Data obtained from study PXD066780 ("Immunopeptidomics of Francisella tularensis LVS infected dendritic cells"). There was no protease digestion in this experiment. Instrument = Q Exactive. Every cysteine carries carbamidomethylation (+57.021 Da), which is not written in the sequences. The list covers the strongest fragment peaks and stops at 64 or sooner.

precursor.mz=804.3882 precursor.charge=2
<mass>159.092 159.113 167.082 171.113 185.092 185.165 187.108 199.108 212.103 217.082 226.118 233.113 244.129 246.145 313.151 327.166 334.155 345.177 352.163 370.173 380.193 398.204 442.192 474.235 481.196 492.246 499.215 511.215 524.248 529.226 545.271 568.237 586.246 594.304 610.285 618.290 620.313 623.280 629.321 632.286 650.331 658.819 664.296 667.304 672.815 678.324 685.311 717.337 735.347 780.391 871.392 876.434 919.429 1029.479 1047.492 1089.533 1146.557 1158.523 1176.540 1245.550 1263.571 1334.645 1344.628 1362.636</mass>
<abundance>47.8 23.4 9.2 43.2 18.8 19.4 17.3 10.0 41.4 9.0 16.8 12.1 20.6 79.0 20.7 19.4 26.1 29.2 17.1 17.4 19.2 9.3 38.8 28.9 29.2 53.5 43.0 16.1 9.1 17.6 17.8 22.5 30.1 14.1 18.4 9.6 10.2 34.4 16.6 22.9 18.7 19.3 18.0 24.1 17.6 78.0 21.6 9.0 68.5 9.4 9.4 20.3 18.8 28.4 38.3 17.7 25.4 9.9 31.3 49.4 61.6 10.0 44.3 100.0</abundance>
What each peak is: 1362.636 b13, 246.145 y3, 678.324 b5, 735.347 b6, 1263.571 b12, 492.246 b4, 1245.550 b12-H2O, 159.092 imm(W), 1344.628 b13-H2O, 171.113 int IG, 442.192 int PSGAE, 1047.492 b10, 623.280 b12-H2O++, 1176.540 b11, 345.177 b3, 474.235 b4-H2O, 1029.479 b10-H2O, 334.155 int FW, 159.113 int SV-CO, 632.286 b12++, 313.151 int PSGA, 244.129 int DK, 327.166 b3-H2O, 919.429 b8, 185.092 int PS, 650.331 a5, 529.226 int PSGAES, 672.815 b13-H2O++, 187.108 int SV, 1334.645 a13, 1158.523 b11-H2O, 167.082 int PS-H2O, 524.248 b10++, 717.337 b6-H2O, 217.082 b2
Proposed sequence: TDKFWGPSGAESVIGG
Reliability: high
Runners-up: -
Modified residues: none; Precursor error: -0.6 ppm; Share of listed intensity explained: 67%; Bonds covered: 10 of 15; Protein match: Glypican-1 (Gpc1, Q9QZF2); Protein positions: 300-315; Residues the ladder does not order: T1-D2, P7-S8, G9-A10, I14-G16